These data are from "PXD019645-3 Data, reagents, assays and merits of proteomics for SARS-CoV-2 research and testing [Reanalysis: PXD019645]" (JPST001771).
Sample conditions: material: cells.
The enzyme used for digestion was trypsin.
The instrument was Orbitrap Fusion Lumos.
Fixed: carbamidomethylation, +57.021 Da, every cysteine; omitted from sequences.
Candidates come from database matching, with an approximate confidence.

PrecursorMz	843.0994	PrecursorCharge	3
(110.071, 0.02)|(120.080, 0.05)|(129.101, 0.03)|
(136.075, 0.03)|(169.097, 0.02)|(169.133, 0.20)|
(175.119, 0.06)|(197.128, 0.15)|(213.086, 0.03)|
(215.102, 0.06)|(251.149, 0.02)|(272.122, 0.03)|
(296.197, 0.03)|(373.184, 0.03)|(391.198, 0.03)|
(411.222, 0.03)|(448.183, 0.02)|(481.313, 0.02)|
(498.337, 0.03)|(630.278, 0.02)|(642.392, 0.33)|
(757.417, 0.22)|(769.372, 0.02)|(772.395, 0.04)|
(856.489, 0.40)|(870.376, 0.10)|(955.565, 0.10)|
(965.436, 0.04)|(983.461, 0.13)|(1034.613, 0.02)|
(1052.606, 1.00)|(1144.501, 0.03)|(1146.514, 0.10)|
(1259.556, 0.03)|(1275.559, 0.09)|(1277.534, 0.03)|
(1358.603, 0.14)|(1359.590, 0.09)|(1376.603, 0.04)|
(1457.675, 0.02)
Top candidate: VDGFQDAHLYETVPVVDGSPILR
Confidence: very high, 99%
Modified residues: none | Elemental formula: C114H175N29O36 | Mass error: +0.4 ppm | Bonds covered: 14 of 22 | Observed mass: 2526.276 Da | Order not fixed by the main ion series: V1-D2, F4-H8, G18-S19, P20-L22
Ions assigned:
1052.606,y10
856.489,y8
642.392,y6
757.417,y7
169.133,int(VP-CO)
197.128,int(VP)
1358.603,b12-H2O
983.461,b9
1146.514,b10
955.565,y9
870.376,b8
1275.559,b11
1359.590,b12-NH3
175.119,y1
215.102,b2
120.080,imm. F
1376.603,b12
965.436,b9-H2O
296.197,int(VPV)
272.122,b3
498.337,y4
136.075,imm. Y
411.222,int(PVVD)
1457.675,b13-H2O
1034.613,y10-H2O
481.313,y4-NH3
448.183,int(DGFQ)
251.149,int(HL)
110.071,imm. H